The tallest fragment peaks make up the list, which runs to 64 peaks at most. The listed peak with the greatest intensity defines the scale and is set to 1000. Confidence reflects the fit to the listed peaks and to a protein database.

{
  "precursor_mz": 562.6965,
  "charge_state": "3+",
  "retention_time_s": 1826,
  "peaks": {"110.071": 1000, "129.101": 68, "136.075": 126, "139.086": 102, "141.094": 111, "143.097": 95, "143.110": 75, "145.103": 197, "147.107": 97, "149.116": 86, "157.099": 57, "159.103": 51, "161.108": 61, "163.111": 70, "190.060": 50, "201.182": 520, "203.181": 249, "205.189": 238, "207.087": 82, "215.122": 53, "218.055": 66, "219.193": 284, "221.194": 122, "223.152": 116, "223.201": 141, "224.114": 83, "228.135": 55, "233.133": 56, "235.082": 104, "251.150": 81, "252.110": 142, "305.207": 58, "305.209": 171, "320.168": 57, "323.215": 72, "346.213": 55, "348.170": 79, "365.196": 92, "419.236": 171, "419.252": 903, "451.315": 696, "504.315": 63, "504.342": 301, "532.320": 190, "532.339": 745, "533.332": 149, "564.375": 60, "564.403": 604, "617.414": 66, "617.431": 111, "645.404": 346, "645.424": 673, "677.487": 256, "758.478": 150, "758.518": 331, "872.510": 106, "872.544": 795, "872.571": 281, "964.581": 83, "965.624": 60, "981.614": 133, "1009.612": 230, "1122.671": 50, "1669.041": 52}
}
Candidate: (itraq8)-NLLLNHLIK(itraq8)
ID confidence: almost certain
Other possibilities: none
Mods: an iTRAQ 8-plex tag on the N-terminus and an iTRAQ 8-plex tag on K9
Elemental formula: C64[13C]14H136N20[15N]2O18
Mass error: -8.1 ppm
Explained intensity: 56%
Cleavages seen: 8 of 8
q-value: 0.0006
Taxon: Felis catus
Observed mass: 1685.068 Da
Order not shown by the fragments: none
Peak annotations:
110.071	H immonium
224.114	internal NH-CO
228.135	internal LN
251.150	internal HL
252.110	internal NH
365.196	internal LNH
419.252	b1+
451.315	y1+
504.342	a2+
532.339	b2+
564.403	y2+
617.431	a3+
645.424	b3+
677.487	y3+
758.518	b4+
872.544	b5+
981.614	a6+
1009.612	b6+

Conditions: Organism: Felis catus. Conditions of this sample: time: 7 days post-infection. The protease here was trypsin. Spectra from TripleTOF 5600.